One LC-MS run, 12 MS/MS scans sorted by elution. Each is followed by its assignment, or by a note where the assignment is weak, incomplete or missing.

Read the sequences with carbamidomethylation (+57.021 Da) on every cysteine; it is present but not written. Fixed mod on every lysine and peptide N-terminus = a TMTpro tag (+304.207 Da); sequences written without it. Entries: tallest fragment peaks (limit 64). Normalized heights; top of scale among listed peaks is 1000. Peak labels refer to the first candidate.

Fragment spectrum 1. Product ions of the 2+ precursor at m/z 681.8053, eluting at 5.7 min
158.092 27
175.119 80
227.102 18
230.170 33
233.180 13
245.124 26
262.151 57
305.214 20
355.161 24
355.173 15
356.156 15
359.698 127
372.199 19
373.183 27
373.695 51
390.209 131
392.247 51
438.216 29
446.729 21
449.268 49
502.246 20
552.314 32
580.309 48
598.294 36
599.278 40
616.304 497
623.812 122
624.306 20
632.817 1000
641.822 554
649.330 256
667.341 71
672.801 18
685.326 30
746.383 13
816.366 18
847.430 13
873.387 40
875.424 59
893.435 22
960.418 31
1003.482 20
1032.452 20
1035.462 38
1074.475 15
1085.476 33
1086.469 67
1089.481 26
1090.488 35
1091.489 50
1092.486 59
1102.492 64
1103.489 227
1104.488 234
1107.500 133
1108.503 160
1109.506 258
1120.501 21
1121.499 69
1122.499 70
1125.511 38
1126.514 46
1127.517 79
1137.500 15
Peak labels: 175.12 = y(1); 262.15 = y(2); 390.21 = y(3); 616.30 = y(5); 392.25 = b(1); 449.27 = b(2); 580.31 = b(3); 158.09 = y(1)-NH3; 245.12 = y(2)-NH3; 372.20 = y(3)-H2O; 373.18 = y(3)-NH3; 598.29 = y(5)-H2O; 599.28 = y(5)-NH3; 685.33 = y(6)-H3PO4; 816.37 = y(7)-H3PO4; 873.39 = y(8)-H3PO4; 649.33 = b(4)-H3PO4; 746.38 = b(5)-H3PO4; 875.42 = b(6)-H3PO4; 1003.48 = b(7)-H3PO4; 552.31 = a(3); 632.82 = precursor-H3PO4^2+; 672.80 = precursor-H2O^2+; 227.10 = internal-PE; 355.16 = internal-PEQ; 305.21 = whole tag
Shortlist:
1. SGMS(ph)PEQSR - 0.99
Calculated mass: 1361.5971 Da
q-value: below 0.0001

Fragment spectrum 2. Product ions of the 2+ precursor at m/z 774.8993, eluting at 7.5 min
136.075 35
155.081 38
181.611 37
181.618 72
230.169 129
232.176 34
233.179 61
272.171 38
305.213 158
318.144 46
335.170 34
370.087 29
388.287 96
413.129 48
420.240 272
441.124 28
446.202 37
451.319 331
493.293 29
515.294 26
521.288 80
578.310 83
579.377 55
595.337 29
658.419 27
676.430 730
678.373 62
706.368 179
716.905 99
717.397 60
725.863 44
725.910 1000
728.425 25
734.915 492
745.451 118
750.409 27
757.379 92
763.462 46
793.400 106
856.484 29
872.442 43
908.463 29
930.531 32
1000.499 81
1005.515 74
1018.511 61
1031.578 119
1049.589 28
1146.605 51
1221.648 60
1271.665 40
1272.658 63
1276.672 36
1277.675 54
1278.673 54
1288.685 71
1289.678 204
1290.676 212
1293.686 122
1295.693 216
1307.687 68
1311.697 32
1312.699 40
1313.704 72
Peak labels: 451.32 = y(1); 579.38 = y(2); 676.43 = y(3); 420.24 = b(1); 521.29 = b(2); 578.31 = b(3); 706.37 = b(4); 658.42 = y(3)-H2O; 745.45 = y(4)-H3PO4; 930.53 = y(6)-H3PO4; 1031.58 = y(7)-H3PO4; 872.44 = b(6)-H3PO4; 1000.50 = b(7)-H3PO4; 493.29 = a(2); 678.37 = a(4); 725.91 = precursor-H3PO4^2+; 305.21 = whole tag
Shortlist:
1. DTGQS(ph)PQK - 0.99
Calculated mass: 1547.7842 Da
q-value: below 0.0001

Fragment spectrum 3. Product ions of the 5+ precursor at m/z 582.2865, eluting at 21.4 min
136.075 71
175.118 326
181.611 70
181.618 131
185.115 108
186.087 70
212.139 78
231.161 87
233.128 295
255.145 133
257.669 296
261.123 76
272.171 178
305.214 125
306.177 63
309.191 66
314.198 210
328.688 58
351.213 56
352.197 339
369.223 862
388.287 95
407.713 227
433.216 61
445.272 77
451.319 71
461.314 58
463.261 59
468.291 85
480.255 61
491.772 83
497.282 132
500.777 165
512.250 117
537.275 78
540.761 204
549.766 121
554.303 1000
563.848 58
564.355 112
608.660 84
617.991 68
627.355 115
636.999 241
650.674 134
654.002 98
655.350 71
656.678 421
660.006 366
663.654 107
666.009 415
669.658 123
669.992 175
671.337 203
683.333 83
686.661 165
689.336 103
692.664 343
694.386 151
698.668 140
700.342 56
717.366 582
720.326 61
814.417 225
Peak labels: 175.12 = y(1); 272.17 = y(2); 369.22 = y(3); 185.12 = y(3)^2+; 497.28 = y(4); 554.30 = y(5); 717.37 = y(6); 814.42 = y(7); 407.71 = y(7)^2+; 461.31 = b(1); 231.16 = b(1)^2+; 549.77 = b(8)^2+; 720.33 = b(11)^2+; 669.66 = b(17)^3+; 698.67 = b(18)^3+; 255.15 = y(2)-NH3; 351.21 = y(3)-H2O; 352.20 = y(3)-NH3; 480.26 = y(4)-NH3; 537.28 = y(5)-NH3; 700.34 = y(6)-NH3; 314.20 = b(3)-H3PO4^2+; 433.22 = b(5)-H2O^2+; 512.25 = b(7)-H2O^2+; 500.78 = b(8)-H3PO4^2+; 540.76 = b(8)-H2O^2+; 671.34 = b(11)-H3PO4^2+; 186.09 = internal-GQ; 233.13 = internal-PY-CO; 261.12 = internal-PY; 136.08 = imm Y; 305.21 = whole tag; 669.99 = b(17)^3+ isotope
Shortlist:
1. RPS(ph)GTGTGPEDGRPSLGSPYGQPPR - 0.85
2. RPSGT(ph)GTGPEDGRPSLGSPYGQPPR - 0.05
The fragments leave the site open.
Calculated mass: 2906.3997 Da
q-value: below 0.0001

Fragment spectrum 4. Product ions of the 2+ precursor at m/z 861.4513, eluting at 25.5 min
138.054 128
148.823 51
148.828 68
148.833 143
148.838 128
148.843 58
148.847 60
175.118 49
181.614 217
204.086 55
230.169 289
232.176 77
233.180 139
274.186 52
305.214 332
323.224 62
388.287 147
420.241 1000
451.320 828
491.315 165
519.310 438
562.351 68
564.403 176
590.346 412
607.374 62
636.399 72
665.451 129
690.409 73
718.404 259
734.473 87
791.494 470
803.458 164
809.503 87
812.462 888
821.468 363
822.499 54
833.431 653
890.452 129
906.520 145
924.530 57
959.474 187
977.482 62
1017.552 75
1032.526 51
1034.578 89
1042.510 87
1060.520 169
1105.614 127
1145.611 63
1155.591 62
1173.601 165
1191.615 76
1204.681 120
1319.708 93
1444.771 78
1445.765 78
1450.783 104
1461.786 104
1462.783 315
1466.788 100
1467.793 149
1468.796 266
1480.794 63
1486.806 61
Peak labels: 451.32 = y(1); 564.40 = y(2); 665.45 = y(3); 420.24 = b(1); 519.31 = b(2); 590.35 = b(3); 718.40 = b(4); 833.43 = b(5); 890.45 = b(6); 734.47 = y(4)-H3PO4; 791.49 = y(5)-H3PO4; 906.52 = y(6)-H3PO4; 1034.58 = y(7)-H3PO4; 1105.61 = y(8)-H3PO4; 1204.68 = y(9)-H3PO4; 959.47 = b(7)-H3PO4; 1060.52 = b(8)-H3PO4; 1173.60 = b(9)-H3PO4; 491.32 = a(2); 562.35 = a(3); 690.41 = a(4); 812.46 = precursor-H3PO4^2+; 305.21 = whole tag
Shortlist:
1. DVAQDGS(ph)TIK - 0.90
2. DVAQDGST(ph)IK - 0.10
The fragments leave the site open.
Calculated mass: 1720.8894 Da

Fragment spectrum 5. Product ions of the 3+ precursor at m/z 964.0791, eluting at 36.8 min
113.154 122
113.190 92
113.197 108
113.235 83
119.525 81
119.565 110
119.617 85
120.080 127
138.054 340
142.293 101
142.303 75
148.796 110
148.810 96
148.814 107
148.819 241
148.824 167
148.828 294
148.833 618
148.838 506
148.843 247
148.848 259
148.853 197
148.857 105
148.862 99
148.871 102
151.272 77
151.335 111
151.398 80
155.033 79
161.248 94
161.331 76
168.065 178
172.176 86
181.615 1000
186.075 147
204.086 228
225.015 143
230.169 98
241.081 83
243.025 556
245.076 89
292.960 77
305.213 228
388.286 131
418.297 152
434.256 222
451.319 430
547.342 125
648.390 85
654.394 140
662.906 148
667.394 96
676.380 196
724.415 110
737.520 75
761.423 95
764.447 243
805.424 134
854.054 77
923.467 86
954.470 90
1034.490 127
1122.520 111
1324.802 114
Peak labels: 451.32 = y(1); 667.39 = y(3); 724.42 = y(4); 954.47 = y(6); 434.26 = b(1); 547.34 = b(2); 676.38 = b(3); 805.42 = b(4); 1034.49 = b(6); 648.39 = a(3); 120.08 = imm F; 305.21 = whole tag
Shortlist:
1. ELEENDS(ph)ENSEFEDDGSEK - 0.60
2. ELEENDSENS(ph)EFEDDGSEK - 0.35
The fragments leave the site open.

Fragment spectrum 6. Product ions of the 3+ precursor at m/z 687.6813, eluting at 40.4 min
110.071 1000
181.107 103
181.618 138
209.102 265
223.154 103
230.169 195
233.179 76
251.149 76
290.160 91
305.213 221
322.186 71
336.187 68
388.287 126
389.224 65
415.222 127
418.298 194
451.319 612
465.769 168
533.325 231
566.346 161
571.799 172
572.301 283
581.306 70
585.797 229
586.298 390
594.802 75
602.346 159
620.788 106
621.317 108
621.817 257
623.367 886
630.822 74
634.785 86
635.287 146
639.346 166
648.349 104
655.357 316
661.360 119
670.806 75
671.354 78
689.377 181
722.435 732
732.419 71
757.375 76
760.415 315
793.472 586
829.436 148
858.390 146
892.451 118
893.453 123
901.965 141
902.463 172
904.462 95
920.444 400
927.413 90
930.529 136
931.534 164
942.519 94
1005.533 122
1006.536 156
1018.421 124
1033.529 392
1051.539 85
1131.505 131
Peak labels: 451.32 = y(1); 566.35 = y(2); 623.37 = y(3); 722.44 = y(4); 793.47 = y(5); 930.53 = y(6); 465.77 = y(6)^2+; 418.30 = b(1); 533.33 = b(2); 858.39 = b(5); 1018.42 = b(6); 1131.51 = b(7); 634.79 = b(8)^2+; 602.35 = b(3)-H3PO4; 689.38 = b(4)-H3PO4; 760.42 = b(5)-H3PO4; 920.44 = b(6)-H3PO4; 1033.53 = b(7)-H3PO4; 585.80 = b(8)-H3PO4^2+; 621.32 = b(9)-H3PO4^2+; 181.11 = internal-HA-CO; 209.10 = internal-HA; 223.15 = internal-LH-CO; 251.15 = internal-LH; 322.19 = internal-LHA; 110.07 = imm H; 305.21 = whole tag
Shortlist:
1. LDS(ph)SACLHAVGDK - 0.75
2. LDSS(ph)ACLHAVGDK - 0.20
The fragments leave the site open.

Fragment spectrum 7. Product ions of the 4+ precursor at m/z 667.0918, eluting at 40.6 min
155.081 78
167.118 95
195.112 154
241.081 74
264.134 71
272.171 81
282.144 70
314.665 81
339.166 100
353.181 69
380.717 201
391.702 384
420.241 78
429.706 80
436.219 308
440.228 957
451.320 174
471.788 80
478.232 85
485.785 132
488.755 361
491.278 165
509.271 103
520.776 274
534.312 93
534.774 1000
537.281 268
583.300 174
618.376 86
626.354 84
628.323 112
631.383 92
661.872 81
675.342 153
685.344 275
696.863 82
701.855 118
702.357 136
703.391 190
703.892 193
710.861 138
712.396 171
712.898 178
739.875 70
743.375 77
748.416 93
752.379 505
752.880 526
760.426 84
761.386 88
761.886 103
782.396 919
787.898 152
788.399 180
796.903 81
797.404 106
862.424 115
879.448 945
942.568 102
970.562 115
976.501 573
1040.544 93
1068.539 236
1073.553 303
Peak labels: 272.17 = y(2); 628.32 = y(5); 314.67 = y(5)^2+; 685.34 = y(6); 782.40 = y(7); 391.70 = y(7)^2+; 879.45 = y(8); 440.23 = y(8)^2+; 976.50 = y(9); 488.76 = y(9)^2+; 1073.55 = y(10); 537.28 = y(10)^2+; 702.36 = y(14)^2+; 429.71 = b(4)^2+; 478.23 = b(5)^2+; 1068.54 = b(6); 534.77 = b(6)^2+; 583.30 = b(7)^2+; 675.34 = b(9)^2+; 710.86 = b(10)^2+; 761.39 = b(11)^2+; 796.90 = b(12)^2+; 862.42 = y(8)-NH3; 631.38 = b(3)-H3PO4; 760.43 = b(4)-H3PO4; 380.72 = b(4)-H3PO4^2+; 970.56 = b(6)-H3PO4; 485.79 = b(6)-H3PO4^2+; 534.31 = b(7)-H3PO4^2+; 626.35 = b(9)-H3PO4^2+; 661.87 = b(10)-H3PO4^2+; 701.86 = b(10)-H2O^2+; 712.40 = b(11)-H3PO4^2+; 752.38 = b(11)-H2O^2+; 787.90 = b(12)-H2O^2+; 1040.54 = a(6); 155.08 = internal-PG; 167.12 = internal-PP-CO; 195.11 = internal-PP; 264.13 = internal-PPS-H2O; 282.14 = internal-PPS; 353.18 = internal-PPSA; 712.90 = b(11)-H3PO4^2+ isotope; 752.88 = b(11)-H2O^2+ isotope; 761.89 = b(11)^2+ isotope; 788.40 = b(12)-H2O^2+ isotope; 797.40 = b(12)^2+ isotope
Shortlist:
1. T(ph)RSEPLPPSATAPPPPGPMQPR - 0.55
2. TRS(ph)EPLPPSATAPPPPGPMQPR - 0.40
The fragments leave the site open.

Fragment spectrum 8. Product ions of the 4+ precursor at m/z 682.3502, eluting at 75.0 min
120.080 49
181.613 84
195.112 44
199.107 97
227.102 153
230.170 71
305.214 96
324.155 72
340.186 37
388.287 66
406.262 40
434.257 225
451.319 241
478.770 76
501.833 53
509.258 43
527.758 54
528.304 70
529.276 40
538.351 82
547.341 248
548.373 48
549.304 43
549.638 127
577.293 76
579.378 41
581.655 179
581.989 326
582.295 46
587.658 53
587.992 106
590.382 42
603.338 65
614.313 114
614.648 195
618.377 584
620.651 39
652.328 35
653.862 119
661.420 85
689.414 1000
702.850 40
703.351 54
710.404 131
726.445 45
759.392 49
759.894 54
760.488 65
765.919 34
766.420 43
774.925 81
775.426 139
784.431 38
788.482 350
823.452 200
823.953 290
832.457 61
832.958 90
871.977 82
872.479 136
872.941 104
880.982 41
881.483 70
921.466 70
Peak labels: 451.32 = y(1); 579.38 = y(2); 726.45 = y(3); 434.26 = b(1); 547.34 = b(2); 618.38 = b(3); 689.41 = b(4); 788.48 = b(5); 652.33 = y(8)-H3PO4^2+; 702.85 = y(9)-H3PO4^2+; 759.39 = y(10)-H3PO4^2+; 406.26 = a(1); 590.38 = a(3); 661.42 = a(4); 760.49 = a(5); 324.16 = internal-PPE; 340.19 = internal-PEL; 120.08 = imm F; 305.21 = whole tag; 703.35 = y(9)-H3PO4^2+ isotope; 759.89 = y(10)-H3PO4^2+ isotope
Shortlist:
1. ELAAVPPELTGS(ph)RQS(ph)FQK - 0.90
2. ELAAVPPELT(ph)GSRQS(ph)FQK - 0.05
The fragments leave the site open.
Calculated mass: 2725.3738 Da

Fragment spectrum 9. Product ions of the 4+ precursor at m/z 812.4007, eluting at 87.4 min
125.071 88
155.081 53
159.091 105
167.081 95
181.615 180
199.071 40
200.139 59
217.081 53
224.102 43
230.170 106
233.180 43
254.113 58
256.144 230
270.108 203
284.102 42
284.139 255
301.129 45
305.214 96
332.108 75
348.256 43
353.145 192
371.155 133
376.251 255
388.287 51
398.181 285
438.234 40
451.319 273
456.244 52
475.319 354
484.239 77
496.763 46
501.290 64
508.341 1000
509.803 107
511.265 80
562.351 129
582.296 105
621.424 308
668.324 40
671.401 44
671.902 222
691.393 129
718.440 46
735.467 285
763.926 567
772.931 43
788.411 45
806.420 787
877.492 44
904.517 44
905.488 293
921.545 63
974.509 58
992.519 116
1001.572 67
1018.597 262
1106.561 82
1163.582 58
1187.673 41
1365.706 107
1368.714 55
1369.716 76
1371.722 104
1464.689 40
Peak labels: 451.32 = y(1); 508.34 = y(2); 621.42 = y(3); 735.47 = y(4); 921.55 = y(5); 1018.60 = y(6); 509.80 = y(6)^2+; 376.25 = b(1); 475.32 = b(2); 562.35 = b(3); 691.39 = b(4); 806.42 = b(5); 905.49 = b(6); 992.52 = b(7); 1106.56 = b(8); 1163.58 = b(9); 718.44 = y(4)-NH3; 904.52 = y(5)-NH3; 1001.57 = y(6)-NH3; 501.29 = y(6)-NH3^2+; 788.41 = b(5)-H2O; 974.51 = b(7)-H2O; 348.26 = a(1); 877.49 = a(6); 155.08 = internal-PG; 199.07 = internal-SE-H2O; 217.08 = internal-SE; 256.14 = internal-PW-CO; 270.11 = internal-PGD; 284.14 = internal-PW; 301.13 = internal-WN; 332.11 = internal-SED; 371.16 = internal-PGDT; 398.18 = internal-PWN; 484.24 = internal-PGDTL; 511.27 = internal-LPWN; 159.09 = imm W; 305.21 = whole tag
Shortlist:
1. AVSEDVSNGSSGSPS(ph)PGDTLPWNLGK - 0.40
2. AVSEDVSNGSSGS(ph)PSPGDTLPWNLGK - 0.40
3. AVSEDVSNGSS(ph)GSPSPGDTLPWNLGK - 0.10
4. AVSEDVSNGS(ph)SGSPSPGDTLPWNLGK - 0.05
The fragments leave the site open.

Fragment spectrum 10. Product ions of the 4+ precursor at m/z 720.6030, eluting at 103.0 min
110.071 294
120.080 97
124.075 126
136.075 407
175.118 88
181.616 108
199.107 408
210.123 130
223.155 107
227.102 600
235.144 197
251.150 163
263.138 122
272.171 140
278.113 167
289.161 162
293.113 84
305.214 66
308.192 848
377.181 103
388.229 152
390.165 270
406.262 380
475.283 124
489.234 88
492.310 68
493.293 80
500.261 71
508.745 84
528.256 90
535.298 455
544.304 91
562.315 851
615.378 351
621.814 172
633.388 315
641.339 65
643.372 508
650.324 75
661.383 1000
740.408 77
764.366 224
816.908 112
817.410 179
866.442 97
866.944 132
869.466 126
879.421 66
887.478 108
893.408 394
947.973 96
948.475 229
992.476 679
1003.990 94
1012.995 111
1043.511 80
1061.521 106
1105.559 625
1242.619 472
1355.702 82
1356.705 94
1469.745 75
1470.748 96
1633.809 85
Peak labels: 175.12 = y(1); 289.16 = y(3); 388.23 = y(4); 535.30 = y(5); 650.32 = y(6); 764.37 = y(7); 893.41 = y(8); 992.48 = y(9); 1105.56 = y(10); 1242.62 = y(11); 621.81 = y(11)^2+; 1355.70 = y(12); 1469.75 = y(13); 816.91 = y(14)^2+; 866.44 = y(15)^2+; 947.97 = y(16)^2+; 406.26 = b(1); 493.29 = b(2); 1003.99 = y(17)-NH3^2+; 475.28 = b(2)-H2O; 562.32 = b(3)-H3PO4; 661.38 = b(4)-H3PO4; 887.48 = b(6)-H3PO4; 199.11 = internal-PE-CO; 223.16 = internal-LH-CO; 227.10 = internal-PE; 235.14 = internal-YV-CO; 251.15 = internal-LH; 263.14 = internal-YV; 278.11 = internal-YN; 293.11 = internal-EY; 377.18 = internal-VYN; 390.17 = internal-PEY; 489.23 = internal-VPEY; 528.26 = internal-YNLH; 110.07 = imm H; 120.08 = imm F; 136.08 = imm Y; 305.21 = whole tag; 817.41 = y(14)^2+ isotope; 866.94 = y(15)^2+ isotope; 1356.71 = y(12) isotope; 1470.75 = y(13) isotope
Shortlist:
1. TSS(ph)VPEYVYNLHLVENDFVGGR - 0.95
Calculated mass: 2878.3863 Da
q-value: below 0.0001

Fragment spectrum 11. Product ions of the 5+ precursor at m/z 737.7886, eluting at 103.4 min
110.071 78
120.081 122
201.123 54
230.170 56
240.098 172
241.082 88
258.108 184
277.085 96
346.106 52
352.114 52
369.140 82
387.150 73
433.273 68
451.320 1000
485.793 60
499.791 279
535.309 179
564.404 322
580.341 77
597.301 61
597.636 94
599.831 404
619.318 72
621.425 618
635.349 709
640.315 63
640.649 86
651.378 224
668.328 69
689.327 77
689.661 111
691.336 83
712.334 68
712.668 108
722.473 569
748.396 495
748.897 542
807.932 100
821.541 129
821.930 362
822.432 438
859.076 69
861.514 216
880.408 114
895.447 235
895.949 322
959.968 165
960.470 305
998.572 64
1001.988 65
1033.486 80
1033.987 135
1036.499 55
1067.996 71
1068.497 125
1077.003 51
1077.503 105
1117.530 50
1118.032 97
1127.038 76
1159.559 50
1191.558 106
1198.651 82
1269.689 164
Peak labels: 451.32 = y(1); 564.40 = y(2); 621.43 = y(3); 722.47 = y(4); 821.54 = y(5); 433.27 = b(1); 580.34 = b(2); 651.38 = b(3); 861.51 = b(5); 998.57 = b(6); 499.79 = b(6)^2+; 535.31 = b(7)^2+; 1198.65 = b(8); 599.83 = b(8)^2+; 1269.69 = b(9); 635.35 = b(9)^2+; 748.40 = b(11)^2+; 821.93 = b(12)^2+; 895.45 = b(13)^2+; 959.97 = b(14)^2+; 1033.49 = b(15)^2+; 1077.00 = b(16)^2+; 1068.00 = b(16)-H2O^2+; 1068.50 = b(16)-NH3^2+; 1117.53 = b(17)-H2O^2+; 1118.03 = b(17)-NH3^2+; 201.12 = internal-VT; 240.10 = internal-EQ-H2O; 258.11 = internal-EQ; 277.09 = internal-M(ox)E; 369.14 = internal-EQE-H2O; 387.15 = internal-EQE; 619.32 = internal-PIHAEA; 110.07 = imm H; 120.08 = imm F; 748.90 = b(11)^2+ isotope; 822.43 = b(12)^2+ isotope; 895.95 = b(13)^2+ isotope; 960.47 = b(14)^2+ isotope; 1033.99 = b(15)^2+ isotope; 1077.50 = b(16)^2+ isotope
Shortlist:
1. QFAPIHAEAPEFM(ox)EM(ox)SVEQEILVTGIK - 0.99
Calculated mass: 3683.9076 Da
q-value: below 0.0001

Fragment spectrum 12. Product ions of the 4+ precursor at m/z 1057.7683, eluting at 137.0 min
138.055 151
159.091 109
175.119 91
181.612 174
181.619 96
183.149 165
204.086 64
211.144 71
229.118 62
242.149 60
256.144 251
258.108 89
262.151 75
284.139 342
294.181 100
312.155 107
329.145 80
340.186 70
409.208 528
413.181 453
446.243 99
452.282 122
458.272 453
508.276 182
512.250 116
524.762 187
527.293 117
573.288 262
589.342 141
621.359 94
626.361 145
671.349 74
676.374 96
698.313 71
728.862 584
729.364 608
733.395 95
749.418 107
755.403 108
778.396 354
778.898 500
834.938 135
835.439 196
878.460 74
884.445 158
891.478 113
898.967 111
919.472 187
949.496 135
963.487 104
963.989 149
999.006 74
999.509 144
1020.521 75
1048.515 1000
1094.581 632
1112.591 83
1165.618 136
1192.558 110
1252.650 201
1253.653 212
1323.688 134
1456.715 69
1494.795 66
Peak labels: 175.12 = y(1); 262.15 = y(2); 458.27 = y(4); 1192.56 = y(10); 452.28 = b(1); 589.34 = b(2); 676.37 = b(3); 733.40 = b(4); 919.47 = b(5); 1048.52 = b(6); 524.76 = b(6)^2+; 573.29 = b(7)^2+; 671.35 = b(9)^2+; 1456.72 = b(10); 728.86 = b(10)^2+; 778.40 = b(11)^2+; 834.94 = b(12)^2+; 898.97 = b(13)^2+; 963.49 = b(14)^2+; 999.01 = b(15)^2+; 527.29 = y(5)-H3PO4; 626.36 = y(6)-H3PO4; 755.40 = y(7)-H3PO4; 884.45 = y(8)-H3PO4; 1094.58 = y(10)-H3PO4; 1165.62 = y(11)-H3PO4; 1252.65 = y(12)-H3PO4; 1323.69 = b(9)-H2O; 891.48 = a(5); 1020.52 = a(6); 183.15 = internal-PI-CO; 211.14 = internal-PI; 229.12 = internal-EV; 242.15 = internal-LQ; 256.14 = internal-PW-CO; 258.11 = internal-QE; 284.14 = internal-PW; 294.18 = internal-PPV; 312.16 = internal-PVD; 329.15 = internal-QEA; 340.19 = internal-PIE; 409.21 = internal-PPVD; 413.18 = internal-WEP; 508.28 = internal-PPVDV; 512.25 = internal-PWEV; 621.36 = internal-PPVDVL; 698.31 = internal-PWEVEG; 159.09 = imm W; 729.36 = b(10)^2+ isotope; 778.90 = b(11)^2+ isotope; 835.44 = b(12)^2+ isotope; 963.99 = b(14)^2+ isotope; 999.51 = b(15)^2+ isotope; 1253.65 = y(12)-H3PO4 isotope
Shortlist:
1. FHSGWEPPVDVLQEAPWEVEGLASAPIEEVS(ph)PVSR - 0.99
Calculated mass: 4227.0526 Da

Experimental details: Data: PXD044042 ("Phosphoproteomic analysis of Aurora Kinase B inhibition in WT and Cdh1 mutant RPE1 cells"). The sample comes from Homo sapiens. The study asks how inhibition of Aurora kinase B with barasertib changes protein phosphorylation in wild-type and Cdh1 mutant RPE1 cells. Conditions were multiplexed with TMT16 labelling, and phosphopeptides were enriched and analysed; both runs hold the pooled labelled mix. Sample details: strain: RPE1; material: cells; tmt mix: wild type and Cdh1 mutant, barasertib and untreated. Proteins were cut into peptides with trypsin. The fragmentation method was HCD, and the measurements were made on Orbitrap Eclipse.